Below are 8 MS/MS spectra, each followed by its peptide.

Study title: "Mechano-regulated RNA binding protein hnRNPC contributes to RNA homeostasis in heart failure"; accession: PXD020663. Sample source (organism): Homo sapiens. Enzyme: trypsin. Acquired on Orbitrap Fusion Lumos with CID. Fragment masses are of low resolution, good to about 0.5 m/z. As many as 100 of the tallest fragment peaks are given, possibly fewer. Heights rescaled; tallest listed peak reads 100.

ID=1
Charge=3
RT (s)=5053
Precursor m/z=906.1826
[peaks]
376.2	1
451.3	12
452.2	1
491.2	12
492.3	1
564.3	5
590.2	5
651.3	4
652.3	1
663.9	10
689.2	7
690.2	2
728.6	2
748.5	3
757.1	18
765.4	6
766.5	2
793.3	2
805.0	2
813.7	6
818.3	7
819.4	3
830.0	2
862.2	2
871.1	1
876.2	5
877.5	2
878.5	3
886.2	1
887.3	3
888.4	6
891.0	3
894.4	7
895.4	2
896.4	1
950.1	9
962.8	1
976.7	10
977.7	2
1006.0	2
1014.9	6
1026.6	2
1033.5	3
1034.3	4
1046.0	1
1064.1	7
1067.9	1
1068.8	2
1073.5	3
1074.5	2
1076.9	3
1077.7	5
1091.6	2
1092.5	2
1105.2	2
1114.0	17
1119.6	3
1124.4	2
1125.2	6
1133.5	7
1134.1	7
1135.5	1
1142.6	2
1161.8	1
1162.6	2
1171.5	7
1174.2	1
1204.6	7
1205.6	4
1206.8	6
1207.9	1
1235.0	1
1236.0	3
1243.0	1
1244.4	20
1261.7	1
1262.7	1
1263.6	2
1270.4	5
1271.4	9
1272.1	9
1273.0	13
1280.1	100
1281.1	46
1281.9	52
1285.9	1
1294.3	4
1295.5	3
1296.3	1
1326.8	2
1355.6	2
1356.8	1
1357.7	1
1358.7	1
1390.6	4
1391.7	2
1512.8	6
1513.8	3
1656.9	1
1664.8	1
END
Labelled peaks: y1 at 451.3, y2 at 564.3, y3 at 651.3, y4 at 765.4, y5 at 894.4, y6 at 1326.8, y6²⁺ at 663.9, y8 at 1512.8, y8²⁺ at 757.1, y9²⁺ at 813.7, y11²⁺ at 950.1, y13²⁺ at 1064.1, y14²⁺ at 1114.0, b2 at 491.2, b3 at 590.2, b4 at 689.2, b5 at 818.3, b7 at 1091.6, b8 at 1204.6, b10 at 1390.6, b12²⁺ at 976.7, b13²⁺ at 1033.5, b14²⁺ at 1076.9, b15²⁺ at 1133.5, b6-H2O at 887.3, b7-H2O at 1073.5, y1 M+1 at 452.2, b2 M+1 at 492.3, y3 M+1 at 652.3, b4 M+1 at 690.2, y4 M+1 at 766.5, b5 M+1 at 819.4, y5 M+1 at 895.4, b7-H2O M+1 at 1074.5, b7 M+1 at 1092.5, b8 M+1 at 1205.6, b10 M+1 at 1391.7, y8 M+1 at 1513.8
Peptide candidates: {"[TMTpro]-ADVVESWIGEK[TMTpro]ENSLK[TMTpro]": "very high, 99%"}
Molecular formula: C103[13C]21H201N23[15N]6O37; Monoisotopic mass: 2715.5265 Da

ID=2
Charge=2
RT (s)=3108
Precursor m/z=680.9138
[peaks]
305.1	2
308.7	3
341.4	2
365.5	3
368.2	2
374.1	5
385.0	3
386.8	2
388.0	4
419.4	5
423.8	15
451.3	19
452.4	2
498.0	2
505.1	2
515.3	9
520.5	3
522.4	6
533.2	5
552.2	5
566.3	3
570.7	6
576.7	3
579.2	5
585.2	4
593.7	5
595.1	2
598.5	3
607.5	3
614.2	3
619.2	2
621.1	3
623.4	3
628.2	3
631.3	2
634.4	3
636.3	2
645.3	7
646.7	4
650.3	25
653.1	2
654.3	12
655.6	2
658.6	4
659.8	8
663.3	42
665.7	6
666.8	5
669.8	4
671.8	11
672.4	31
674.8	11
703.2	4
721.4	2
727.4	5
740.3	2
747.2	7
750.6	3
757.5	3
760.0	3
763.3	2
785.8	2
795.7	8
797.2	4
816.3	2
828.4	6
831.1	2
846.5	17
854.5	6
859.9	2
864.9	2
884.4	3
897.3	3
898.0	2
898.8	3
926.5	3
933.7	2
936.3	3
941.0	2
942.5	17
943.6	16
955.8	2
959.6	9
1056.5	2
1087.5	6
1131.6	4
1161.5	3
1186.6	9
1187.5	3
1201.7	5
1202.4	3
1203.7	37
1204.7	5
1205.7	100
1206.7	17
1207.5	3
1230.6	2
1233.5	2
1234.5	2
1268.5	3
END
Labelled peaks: y6 at 727.4, y8 at 942.5, b2 at 533.2, b3 at 634.4, b4 at 747.2, b5 at 846.5, b6 at 959.6, b7 at 1087.5, b8 at 1186.6, y4 or b2-H2O at 515.3, precursor-H2O²⁺ at 671.8, b8 M+1 at 1187.5
Peptide candidates: {"[TMTpro]-NNTLVLQVR": "very high, 99%"}
Molecular formula: C53[13C]7H106N16[15N]2O17; Monoisotopic mass: 1359.8159 Da

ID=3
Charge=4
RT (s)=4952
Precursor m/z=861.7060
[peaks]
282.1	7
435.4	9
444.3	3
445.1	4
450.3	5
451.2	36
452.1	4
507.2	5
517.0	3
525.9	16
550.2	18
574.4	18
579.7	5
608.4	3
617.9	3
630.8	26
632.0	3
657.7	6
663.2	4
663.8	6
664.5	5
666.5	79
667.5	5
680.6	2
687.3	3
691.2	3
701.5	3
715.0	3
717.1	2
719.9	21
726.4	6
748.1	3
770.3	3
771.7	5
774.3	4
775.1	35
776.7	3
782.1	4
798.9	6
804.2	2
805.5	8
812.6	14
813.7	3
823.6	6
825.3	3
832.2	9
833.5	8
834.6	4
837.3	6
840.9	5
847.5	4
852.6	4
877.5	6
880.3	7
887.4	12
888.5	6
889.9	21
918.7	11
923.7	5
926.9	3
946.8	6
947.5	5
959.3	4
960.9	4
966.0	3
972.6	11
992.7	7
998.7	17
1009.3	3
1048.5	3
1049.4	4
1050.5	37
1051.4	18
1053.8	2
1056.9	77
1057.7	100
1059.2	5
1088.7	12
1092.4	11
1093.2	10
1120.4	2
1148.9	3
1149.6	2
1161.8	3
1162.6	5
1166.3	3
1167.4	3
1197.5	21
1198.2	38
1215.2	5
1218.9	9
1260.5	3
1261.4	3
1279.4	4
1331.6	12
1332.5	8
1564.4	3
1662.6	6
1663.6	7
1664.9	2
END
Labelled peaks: y1 at 451.2, y2 at 550.2, y18²⁺ at 1056.9, y19²⁺ at 1092.4, y20²⁺ at 1148.9, y21²⁺ at 1197.5, b2 at 507.2, b6 at 887.4, b7 at 1050.5, b7²⁺ at 525.9, b8²⁺ at 574.4, b9 at 1260.5, b9²⁺ at 630.8, b10 at 1331.6, b10²⁺ at 666.5, b5-H2O at 770.3, y1 M+1 at 452.1, b6 M+1 at 888.5, b7 M+1 at 1051.4, b9 M+1 at 1261.4, b10 M+1 at 1332.5
Peptide candidates: {"[TMTpro]-TTPPSVYPLAPGC[Carbamidomethyl]GDTTGSSVTLGC[Carbamidomethyl]LVK[TMTpro]": "high, 90%"}
Molecular formula: C138[13C]14H249N33[15N]4O48S2; Monoisotopic mass: 3442.7973 Da

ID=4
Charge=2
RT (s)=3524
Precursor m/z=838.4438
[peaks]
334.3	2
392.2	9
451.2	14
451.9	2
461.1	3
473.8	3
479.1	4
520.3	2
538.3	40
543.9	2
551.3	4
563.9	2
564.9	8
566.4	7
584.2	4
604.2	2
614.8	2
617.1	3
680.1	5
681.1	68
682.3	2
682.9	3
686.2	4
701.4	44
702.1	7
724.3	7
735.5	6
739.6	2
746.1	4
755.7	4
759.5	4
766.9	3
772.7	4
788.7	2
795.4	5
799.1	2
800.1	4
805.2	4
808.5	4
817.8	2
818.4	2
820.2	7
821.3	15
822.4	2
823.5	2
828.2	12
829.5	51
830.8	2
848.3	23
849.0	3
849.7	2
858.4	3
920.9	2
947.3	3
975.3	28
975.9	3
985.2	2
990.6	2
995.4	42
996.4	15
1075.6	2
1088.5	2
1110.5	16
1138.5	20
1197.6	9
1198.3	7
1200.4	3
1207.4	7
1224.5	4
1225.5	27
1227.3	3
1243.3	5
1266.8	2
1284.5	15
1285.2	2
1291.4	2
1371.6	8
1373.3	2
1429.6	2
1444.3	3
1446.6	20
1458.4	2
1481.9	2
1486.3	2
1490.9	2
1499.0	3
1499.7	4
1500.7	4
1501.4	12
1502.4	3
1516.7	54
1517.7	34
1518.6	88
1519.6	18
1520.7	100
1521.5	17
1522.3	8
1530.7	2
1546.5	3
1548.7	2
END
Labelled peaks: y2 at 538.3, y3 at 701.4, y4 at 848.3, y5 at 995.4, y6 at 1110.5, y7 at 1197.6, y8 at 1284.5, b1 at 392.2, b2 at 479.1, b4 at 681.1, b5 at 828.2, b6 at 975.3, b7 at 1138.5, b8 at 1225.5, b2-H2O at 461.1, b8-H2O at 1207.4, y1 or a2 at 451.2, precursor-H2O²⁺ at 829.5, b4 M+1 at 682.3, y5 M+1 at 996.4
Peptide candidates: {"[TMTpro]-SSSDFFYSK[TMTpro]": "very high, 99%"}
Molecular formula: C65[13C]14H116N12[15N]4O23; Monoisotopic mass: 1674.8750 Da

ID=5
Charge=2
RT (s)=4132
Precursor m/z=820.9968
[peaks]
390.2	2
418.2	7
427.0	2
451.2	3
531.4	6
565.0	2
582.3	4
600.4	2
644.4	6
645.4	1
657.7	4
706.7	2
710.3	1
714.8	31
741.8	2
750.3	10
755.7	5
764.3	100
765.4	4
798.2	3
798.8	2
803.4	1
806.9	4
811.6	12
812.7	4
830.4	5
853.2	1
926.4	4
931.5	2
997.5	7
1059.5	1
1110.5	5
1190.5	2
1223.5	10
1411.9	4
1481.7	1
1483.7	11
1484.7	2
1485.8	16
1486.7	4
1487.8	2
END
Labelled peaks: y1 at 451.2, y2 at 582.3, y3 at 710.3, y5 at 926.4, y6 at 997.5, y7 at 1110.5, y8 at 1223.5, b1 at 418.2, b2 at 531.4, b3 at 644.4, b5 at 830.4, b6 at 931.5, b7 at 1059.5, b8 at 1190.5, a1 at 390.2, precursor-H2O²⁺ at 811.6, b3 M+1 at 645.4
Peptide candidates: {"[TMTpro]-ILIADTQMK[TMTpro]": "very high, 99%"}
Molecular formula: C61[13C]14H131N13[15N]4O20S; Monoisotopic mass: 1639.9828 Da

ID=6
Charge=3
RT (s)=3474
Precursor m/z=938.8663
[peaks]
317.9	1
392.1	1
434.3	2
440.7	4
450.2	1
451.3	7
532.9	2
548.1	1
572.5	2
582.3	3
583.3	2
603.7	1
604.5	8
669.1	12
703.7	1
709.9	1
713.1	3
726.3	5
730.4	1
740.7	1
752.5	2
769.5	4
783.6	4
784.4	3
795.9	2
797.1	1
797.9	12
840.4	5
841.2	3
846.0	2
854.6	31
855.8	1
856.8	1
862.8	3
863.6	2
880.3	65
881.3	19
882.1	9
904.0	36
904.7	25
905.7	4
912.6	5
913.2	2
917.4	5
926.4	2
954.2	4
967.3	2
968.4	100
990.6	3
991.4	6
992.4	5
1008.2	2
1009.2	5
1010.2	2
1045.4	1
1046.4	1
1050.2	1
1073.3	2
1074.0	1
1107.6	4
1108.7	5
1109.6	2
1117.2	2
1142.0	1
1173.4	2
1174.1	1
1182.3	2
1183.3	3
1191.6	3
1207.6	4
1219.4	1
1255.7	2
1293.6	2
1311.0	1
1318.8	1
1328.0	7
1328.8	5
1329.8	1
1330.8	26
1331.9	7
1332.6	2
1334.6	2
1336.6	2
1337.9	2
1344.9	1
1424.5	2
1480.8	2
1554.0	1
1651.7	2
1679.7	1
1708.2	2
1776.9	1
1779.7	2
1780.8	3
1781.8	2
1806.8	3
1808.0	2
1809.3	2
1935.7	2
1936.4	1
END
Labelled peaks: y1 at 451.3, y2 at 582.3, y4 at 726.3, y6 at 880.3, y6²⁺ at 440.7, y8 at 1107.6, y11 at 1334.6, b5 at 1207.6, b5²⁺ at 604.5, b9²⁺ at 769.5, b10²⁺ at 797.9, b11²⁺ at 854.6, b12 at 1806.8, b12²⁺ at 904.0, b13²⁺ at 968.4, y7-NH3 at 991.4, y3 or b6²⁺ at 669.1, y6 M+1 at 881.3, b12 M+1 at 1808.0
Peptide candidates: {"[TMTpro]-EVK[TMTpro]LEESGGGLVQPGGSMK[TMTpro]": "very high, 99%"}
Molecular formula: C104[13C]21H211N25[15N]6O38S; Monoisotopic mass: 2813.5779 Da

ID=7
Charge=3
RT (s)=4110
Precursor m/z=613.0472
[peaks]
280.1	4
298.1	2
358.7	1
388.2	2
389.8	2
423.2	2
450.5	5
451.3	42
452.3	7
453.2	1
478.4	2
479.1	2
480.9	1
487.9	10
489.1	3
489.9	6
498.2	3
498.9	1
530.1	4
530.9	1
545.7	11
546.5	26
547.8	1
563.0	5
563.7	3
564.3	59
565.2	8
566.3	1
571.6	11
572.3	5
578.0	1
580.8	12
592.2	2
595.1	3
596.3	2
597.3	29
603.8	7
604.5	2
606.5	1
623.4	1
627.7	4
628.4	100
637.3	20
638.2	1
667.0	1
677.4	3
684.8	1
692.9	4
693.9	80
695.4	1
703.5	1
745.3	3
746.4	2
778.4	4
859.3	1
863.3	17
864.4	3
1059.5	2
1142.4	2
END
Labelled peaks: y1 at 451.3, y2 at 564.3, y3 at 677.4, y4 at 778.4, y6²⁺ at 487.9, b5 at 863.3, b7 at 1059.5, b7²⁺ at 530.1, b8²⁺ at 580.8, b9²⁺ at 637.3, b10²⁺ at 693.9, b5-H2O²⁺ at 423.2, b8-H2O²⁺ at 571.6, b9-H2O²⁺ at 628.4, y1 M+1 at 452.3, y2 M+1 at 565.2, b5 M+1 at 864.4
Peptide candidates: {"[TMTpro]-LSQTEPVTLIK[TMTpro]": "very high, 99%"}
Molecular formula: C71[13C]14H147N15[15N]4O24; Monoisotopic mass: 1836.1217 Da

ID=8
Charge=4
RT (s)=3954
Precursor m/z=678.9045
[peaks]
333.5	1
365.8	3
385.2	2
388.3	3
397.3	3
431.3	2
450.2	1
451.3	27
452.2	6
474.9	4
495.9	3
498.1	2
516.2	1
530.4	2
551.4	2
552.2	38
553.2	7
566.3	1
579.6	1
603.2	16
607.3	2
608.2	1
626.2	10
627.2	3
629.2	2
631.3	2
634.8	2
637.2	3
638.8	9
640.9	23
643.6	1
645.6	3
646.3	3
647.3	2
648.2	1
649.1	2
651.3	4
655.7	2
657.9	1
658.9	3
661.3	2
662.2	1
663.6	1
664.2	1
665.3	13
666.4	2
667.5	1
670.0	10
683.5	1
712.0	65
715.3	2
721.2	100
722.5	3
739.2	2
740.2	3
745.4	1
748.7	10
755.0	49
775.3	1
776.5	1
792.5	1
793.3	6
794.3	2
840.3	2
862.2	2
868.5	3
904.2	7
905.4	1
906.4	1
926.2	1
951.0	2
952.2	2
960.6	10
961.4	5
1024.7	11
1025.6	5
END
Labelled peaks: y1 at 451.3, y2 at 552.2, y3 at 665.3, y4 at 793.3, b3 at 649.1, b7²⁺ at 712.0, b10²⁺ at 868.5, b11²⁺ at 904.2, b13²⁺ at 1024.7, b12²⁺ or y6-NH3 at 960.6, y1 M+1 at 452.2, y2 M+1 at 553.2, y3 M+1 at 666.4, y4 M+1 at 794.3
Peptide candidates: {"[TMTpro]-NETVIEK[TMTpro]PTDALQITK[TMTpro]": "very high, 99%"}
Molecular formula: C102[13C]21H209N23[15N]6O37; Monoisotopic mass: 2711.5891 Da